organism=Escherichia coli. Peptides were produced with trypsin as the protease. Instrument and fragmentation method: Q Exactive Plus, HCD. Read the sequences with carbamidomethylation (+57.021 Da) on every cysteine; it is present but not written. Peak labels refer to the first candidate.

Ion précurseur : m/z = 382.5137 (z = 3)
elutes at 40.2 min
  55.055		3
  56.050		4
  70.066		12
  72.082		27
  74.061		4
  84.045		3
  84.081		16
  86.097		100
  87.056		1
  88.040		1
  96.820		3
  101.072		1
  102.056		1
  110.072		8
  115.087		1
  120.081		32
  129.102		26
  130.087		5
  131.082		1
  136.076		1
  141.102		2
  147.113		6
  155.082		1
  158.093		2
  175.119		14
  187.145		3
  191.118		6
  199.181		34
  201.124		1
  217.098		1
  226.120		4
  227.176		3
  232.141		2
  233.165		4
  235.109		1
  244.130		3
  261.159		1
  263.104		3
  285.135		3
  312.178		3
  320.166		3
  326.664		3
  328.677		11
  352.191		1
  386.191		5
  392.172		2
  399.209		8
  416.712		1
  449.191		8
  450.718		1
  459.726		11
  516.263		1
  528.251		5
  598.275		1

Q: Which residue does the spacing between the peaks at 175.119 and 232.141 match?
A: The gap comes to 57.022. The residue that fits is glycine (G), residue mass 57.021.

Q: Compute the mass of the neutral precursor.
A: The value is 1144.519 Da, the product of (m/z − 1.00728) and 3.

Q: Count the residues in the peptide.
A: It has 11 residues.

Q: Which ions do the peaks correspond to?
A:
- 72.082: Imm-V
- 87.056: Imm-N
- 110.072: Imm-H
- 120.081: Imm-F
- 158.093: y1-NH3+
- 175.119: y1+
- 232.141: y2+
- 285.135: b2+
- 392.172: y3+
- 449.191: y4+
- 598.275: b6+

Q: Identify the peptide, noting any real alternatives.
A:
1. FHAGANVGCGR - very strong, 99%

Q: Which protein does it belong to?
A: Large ribosomal subunit protein bL27 (rpmA, P0A7M0), residues 45 to 55.

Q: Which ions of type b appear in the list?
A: b2 and b6.

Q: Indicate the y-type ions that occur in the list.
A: y1, y2, y3 and y4.

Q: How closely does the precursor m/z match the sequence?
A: The calculated m/z equals 382.5138; accordingly, the error equals -0.3 ppm.